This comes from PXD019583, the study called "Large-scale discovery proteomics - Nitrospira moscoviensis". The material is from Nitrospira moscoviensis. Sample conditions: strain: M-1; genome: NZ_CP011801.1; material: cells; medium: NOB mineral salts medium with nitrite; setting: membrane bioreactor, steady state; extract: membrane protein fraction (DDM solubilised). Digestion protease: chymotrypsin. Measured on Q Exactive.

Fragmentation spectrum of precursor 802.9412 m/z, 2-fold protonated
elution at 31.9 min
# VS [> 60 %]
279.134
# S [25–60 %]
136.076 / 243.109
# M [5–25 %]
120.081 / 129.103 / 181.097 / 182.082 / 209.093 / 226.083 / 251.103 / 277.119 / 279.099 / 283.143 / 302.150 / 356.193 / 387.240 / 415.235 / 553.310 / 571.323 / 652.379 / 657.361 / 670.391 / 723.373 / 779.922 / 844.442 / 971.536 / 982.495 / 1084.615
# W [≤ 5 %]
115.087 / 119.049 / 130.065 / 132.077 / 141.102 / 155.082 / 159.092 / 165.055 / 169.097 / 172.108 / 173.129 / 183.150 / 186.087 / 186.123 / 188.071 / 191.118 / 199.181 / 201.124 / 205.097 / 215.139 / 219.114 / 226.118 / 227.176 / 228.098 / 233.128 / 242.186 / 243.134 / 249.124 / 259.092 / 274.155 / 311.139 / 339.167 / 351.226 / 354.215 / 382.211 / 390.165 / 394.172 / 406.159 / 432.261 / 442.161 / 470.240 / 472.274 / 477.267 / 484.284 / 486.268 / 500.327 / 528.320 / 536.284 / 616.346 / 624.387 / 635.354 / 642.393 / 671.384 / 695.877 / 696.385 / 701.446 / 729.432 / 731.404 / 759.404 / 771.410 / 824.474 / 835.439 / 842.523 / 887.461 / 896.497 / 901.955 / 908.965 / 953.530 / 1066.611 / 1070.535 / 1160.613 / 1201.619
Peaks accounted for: imm(F) = 120.08 | imm(Y) = 136.08 | int. PG = 155.08 | y(1) = 182.08 | int. LI-CO = 199.18 | int. GF = 205.10 | int. IE-CO = 215.14 | b(2)-NH3 = 226.08 | int. LI = 227.18 | int. IK = 242.19 | b(2) = 243.11 | int. IE = 243.13 | y(2) = 279.13 | int. PGF = 302.15 | b(3)-NH3 = 339.17 | b(3) = 356.19 | y(3)-H2O = 390.17 | int. PGFL = 415.24 | b(9)-H2O++ = 477.27 | b(4) = 484.28 | b(9)++ = 486.27 | int. PGFLI = 528.32 | b(5)-H2O = 553.31 | b(5) = 571.32 | y(5)-H2O = 616.35 | a(6) = 642.39 | b(6)-H2O = 652.38 | int. PGFLIE = 657.36 | b(6) = 670.39 | b(8) = 824.47 | b(9)-H2O = 953.53 | b(9) = 971.54 | b(10)-H2O = 1066.61 | b(10) = 1084.62
Ranked matches:
- NQIKSVPGFLIEPY (0.99)
Theoretical neutral mass: 1603.8610 Da
Mass error: +4.3 ppm
Share of listed intensity explained: 59%
Bond coverage: 10 of 13
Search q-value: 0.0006
Source protein: Alginate export domain-containing protein (NITMOv2_4425, A0A0K2GIM6)
Protein's organism: Nitrospira moscoviensis
Order not shown by the fragments: N1-Q2, P7-G8, I11-E12